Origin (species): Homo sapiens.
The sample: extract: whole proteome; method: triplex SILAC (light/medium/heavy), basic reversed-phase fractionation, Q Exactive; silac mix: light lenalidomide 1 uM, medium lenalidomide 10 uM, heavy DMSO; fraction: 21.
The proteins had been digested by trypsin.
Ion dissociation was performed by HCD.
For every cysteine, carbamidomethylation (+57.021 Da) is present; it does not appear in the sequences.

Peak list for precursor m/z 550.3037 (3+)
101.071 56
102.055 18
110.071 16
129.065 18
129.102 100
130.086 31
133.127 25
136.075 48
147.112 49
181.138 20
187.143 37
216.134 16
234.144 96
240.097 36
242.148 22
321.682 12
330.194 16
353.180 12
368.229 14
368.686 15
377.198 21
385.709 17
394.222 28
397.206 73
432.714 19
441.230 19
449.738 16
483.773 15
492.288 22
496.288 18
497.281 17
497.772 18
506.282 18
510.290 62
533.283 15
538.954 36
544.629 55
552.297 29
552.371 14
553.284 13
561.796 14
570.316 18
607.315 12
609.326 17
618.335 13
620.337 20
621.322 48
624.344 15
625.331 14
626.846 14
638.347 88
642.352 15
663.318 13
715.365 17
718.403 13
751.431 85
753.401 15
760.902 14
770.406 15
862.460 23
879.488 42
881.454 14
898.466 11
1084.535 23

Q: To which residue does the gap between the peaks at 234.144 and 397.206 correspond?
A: Difference 163.062, in line with tyrosine (Y) (residue mass 163.063).

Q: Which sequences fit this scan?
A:
1. KKQQEQQLQLYSK (0.99)

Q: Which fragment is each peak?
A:
- y1, 147.112
- y2, 234.144
- y3, 397.206
- y4, 510.290
- y5, 638.347
- y6, 751.431
- y7, 879.488
- y12++, 760.902
- b2++, 129.102
- b5, 642.352
- b5++, 321.682
- b6, 770.406
- b6++, 385.709
- b7, 898.466
- b7++, 449.738
- b8++, 506.282
- b10++, 626.846
- y1-NH3, 130.086
- y2-H2O, 216.134
- y5-H2O, 620.337
- y5-NH3, 621.322
- y7-NH3, 862.460
- b3-NH3, 368.229
- b4-NH3, 496.288
- b5-H2O, 624.344
- b5-NH3, 625.331
- b6-NH3++, 377.198
- b7-NH3++, 441.230
- b8-NH3++, 497.772
- b9-NH3++, 561.796
- b10-NH3++, 618.335
- p-NH3+++, 544.629
- int. QL, 242.148
- immonium Q, 101.071
- immonium E, 102.055
- immonium Y, 136.075

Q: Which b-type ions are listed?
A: b2, b5, b6, b7, b8 and b10.